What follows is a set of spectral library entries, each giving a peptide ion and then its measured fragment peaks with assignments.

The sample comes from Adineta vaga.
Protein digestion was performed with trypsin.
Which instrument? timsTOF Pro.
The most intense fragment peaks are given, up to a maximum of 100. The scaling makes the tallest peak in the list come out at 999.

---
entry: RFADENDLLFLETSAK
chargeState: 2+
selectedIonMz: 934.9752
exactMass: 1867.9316
masses: [199.077,307.175,324.187,347.227,375.204,379.719,398.178,404.211,406.230,414.198,414.277,442.222,467.263,473.235,481.722,490.238,510.270,513.268,527.285,529.260,535.280,538.261,555.350,586.309,587.347,593.296,598.357,602.298,611.297,611.351,622.826,623.821,626.352,639.312,645.321,648.349,650.427,664.310,668.436,673.314,680.823,685.375,731.375,732.368,738.283,742.355,746.378,747.364,765.888,767.426,774.370,782.890,793.385,795.421,796.478,798.437,800.896,804.440,814.381,820.438,820.924,833.898,847.901,848.353,848.425,849.334,866.405,873.409,878.416,882.432,883.433,883.918,892.453,909.588,918.479,925.460,925.901,925.963,926.440,926.477,936.913,937.015,959.388,961.432,961.455,962.450,963.418,997.436,1012.401,1021.594,1041.163,1050.538,1065.017,1074.511,1075.531,1119.958,1202.606,1203.564,1203.600,1244.638]
heights: [93,47,44,60,66,65,49,50,330,114,93,44,45,63,66,136,56,115,158,110,85,64,137,60,121,57,128,50,47,78,76,91,440,43,65,182,44,55,117,61,71,61,44,104,55,60,44,54,47,58,48,60,64,104,52,50,45,77,49,53,61,63,121,238,44,49,70,62,50,64,91,60,62,44,54,52,50,129,230,105,999,78,47,57,64,221,45,118,62,62,47,66,45,125,103,45,46,55,146,187]
annotation: [null,null,null,null,null,null,null,null,"y4",null,null,null,null,null,null,"b4",null,null,null,"b9-NH3++","y5",null,null,null,null,null,null,"b10-H2O++","b10++",null,null,null,null,null,null,"y6",null,null,null,null,null,null,null,"b12++",null,null,null,null,null,null,"b13-NH3++","b13++",null,"y7",null,null,null,null,null,null,null,null,"y15-H2O++","b7","y15-NH3++",null,null,null,null,null,null,null,null,null,null,null,null,"precursor-H2O++",null,"precursor-NH3++",null,null,null,"b8",null,null,null,null,null,"y9",null,null,null,"b9",null,null,null,"b10-H2O",null,null]
Conf.: 99%

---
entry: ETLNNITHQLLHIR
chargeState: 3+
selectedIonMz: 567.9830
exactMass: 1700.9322
masses: [251.150,258.634,269.141,287.131,288.205,342.179,391.192,396.901,406.565,423.197,425.237,425.265,439.247,448.574,454.247,458.773,459.278,475.240,482.613,483.766,485.946,492.279,492.294,500.794,504.279,509.237,509.302,516.209,526.822,530.923,538.347,540.310,556.304,556.318,558.836,562.322,562.990,565.838,565.855,566.335,588.317,593.340,594.844,603.319,607.301,615.307,622.867,628.355,629.298,633.321,635.333,637.343,648.339,651.432,653.354,658.379,662.868,663.359,663.867,667.336,667.869,671.380,671.870,672.360,673.419,675.362,679.889,680.882,685.373,702.391,703.318,707.861,709.397,713.404,714.406,728.395,736.430,736.931,737.401,737.917,742.407,758.339,779.490,783.432,784.899,786.949,787.458,789.472,796.383,818.939,821.423,822.466,841.443,855.502,883.944,909.470,916.551,919.553,966.532,1017.600]
heights: [75,74,65,65,118,110,158,95,128,75,98,315,122,99,77,76,263,130,162,183,70,70,74,82,599,64,400,131,64,71,358,101,84,77,72,99,63,87,88,150,109,63,105,65,65,151,273,72,166,515,187,109,63,209,198,70,88,85,107,77,74,388,585,99,84,76,999,542,424,163,125,104,73,118,143,109,412,413,84,73,69,98,307,89,107,118,177,66,678,63,71,78,77,70,72,120,165,66,69,231]
annotation: [null,null,null,null,"y2","LNN internal",null,null,null,null,null,"y3",null,null,null,"y7++",null,null,null,null,null,null,"HQLL internal","y8-NH3++",null,null,"y8++",null,null,null,"y4",null,null,null,null,null,null,"y9++",null,null,null,null,null,null,null,null,"y10++",null,null,null,null,null,null,"y5",null,null,null,null,null,"b6-H2O",null,"y11-NH3++",null,null,null,null,"y11++",null,null,null,null,null,null,null,null,null,"y12++","y12++ isotope",null,null,null,null,"y6",null,null,"y13++","y13++ isotope",null,null,null,null,null,null,null,null,null,"y7",null,null,"y8"]
Conf.: 99%

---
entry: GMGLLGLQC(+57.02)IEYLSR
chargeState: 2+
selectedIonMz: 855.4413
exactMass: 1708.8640
masses: [246.090,274.121,283.175,326.184,331.180,341.220,343.141,343.210,359.173,375.235,387.204,396.261,399.245,416.201,427.238,444.266,451.196,453.221,454.305,456.262,472.258,474.252,488.194,501.285,505.215,512.266,529.280,534.765,538.300,541.265,545.289,596.302,597.330,614.371,618.284,624.357,642.364,646.302,646.334,648.332,657.350,667.343,676.359,676.858,678.322,683.283,713.888,714.387,723.332,731.371,740.308,741.849,742.429,745.402,752.413,753.398,761.409,761.906,766.017,766.346,770.419,780.425,786.345,811.339,846.434,846.934,880.912,886.913,887.425,905.433,907.422,910.411,930.461,938.433,940.458,961.445,973.946,1002.458,1018.512,1032.461,1038.471,1068.513,1083.986,1089.010,1089.511,1091.578,1131.604,1145.555,1148.484,1148.508,1181.599,1191.046,1205.050,1221.601,1238.615,1247.592,1261.592,1296.614,1341.610,1351.704]
heights: [97,36,38,38,194,37,44,153,201,90,30,62,27,32,53,184,41,65,36,33,241,241,28,74,28,28,81,29,147,35,372,30,39,123,30,79,182,33,999,87,52,259,167,181,32,42,34,58,59,131,48,29,27,534,48,28,77,85,47,71,74,157,62,57,53,61,35,35,57,764,29,65,31,54,336,39,102,214,121,116,31,405,144,27,68,39,29,34,30,475,100,42,410,31,450,28,124,51,40,142]
annotation: ["b3",null,null,null,"a4","GLLG internal",null,null,"b4","y3",null,null,null,null,null,"a5",null,null,null,null,"b5",null,null,"a6",null,null,"b6","y8++","y4",null,null,null,null,"a7",null,"b7-H2O","b7",null,null,null,null,"y5","y11++","y11++ isotope",null,null,null,null,null,null,null,null,"a8",null,"b8-H2O","b8-NH3","y13++","y13++ isotope",null,null,"b8","y6",null,null,"precursor-H2O++","precursor-NH3++",null,null,null,null,null,null,"b9",null,"y7",null,null,null,null,null,null,"y8",null,null,null,null,null,null,null,null,"y9",null,null,"y10-NH3","y10",null,null,null,null,"y11"]
Conf.: 99%

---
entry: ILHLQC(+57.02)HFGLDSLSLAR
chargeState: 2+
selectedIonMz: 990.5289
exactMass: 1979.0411
masses: [251.150,307.144,314.173,346.228,359.241,364.233,365.236,396.191,444.207,446.273,477.318,486.226,486.293,525.266,533.276,562.263,577.306,584.355,605.377,646.394,661.768,672.371,680.337,694.375,697.364,712.382,720.382,748.386,753.845,762.413,762.427,762.484,765.416,791.939,802.909,808.919,819.420,821.220,867.439,877.449,877.936,883.446,893.436,900.442,902.438,903.483,907.480,919.538,919.938,923.503,925.993,931.511,931.526,932.516,934.987,943.986,948.917,959.413,966.445,970.025,974.013,975.469,981.526,982.525,983.505,987.850,988.778,992.434,992.497,992.699,992.939,992.985,994.430,994.455,996.463,997.515,1021.541,1039.489,1051.558,1061.508,1070.519,1078.577,1086.571,1091.101,1108.479,1154.577,1159.506,1160.598,1198.647,1216.625,1310.696,1335.656,1338.686,1356.652,1371.740,1375.681,1376.670,1505.745,1505.764,1617.814]
heights: [136,155,101,107,290,160,168,53,258,242,344,218,168,253,160,282,147,205,701,280,61,149,195,64,173,250,237,99,224,56,171,131,336,229,168,437,314,67,80,554,160,205,168,221,304,128,125,128,226,195,282,216,80,224,144,117,136,306,144,99,120,96,200,501,112,149,56,184,999,56,261,407,96,56,157,75,88,218,157,59,149,109,56,109,88,165,173,155,107,176,186,125,139,235,91,64,144,64,53,115]
annotation: [null,null,null,"b3-H2O","y3","b3",null,null,null,"y4","b4",null,null,"b8++",null,null,null,null,"b5","y6",null,null,null,null,null,null,null,"b6-NH3",null,null,null,null,"b6",null,"b14-NH3++","y14++",null,null,null,"y15++",null,null,null,null,null,"b16++",null,null,null,null,null,null,"y9",null,null,null,null,null,null,null,null,null,"precursor-H2O++",null,null,null,null,null,null,null,null,null,null,null,null,null,null,null,null,null,null,"y10",null,null,null,null,null,null,null,null,null,null,null,null,null,"y12",null,null,null,null]
Conf.: 99%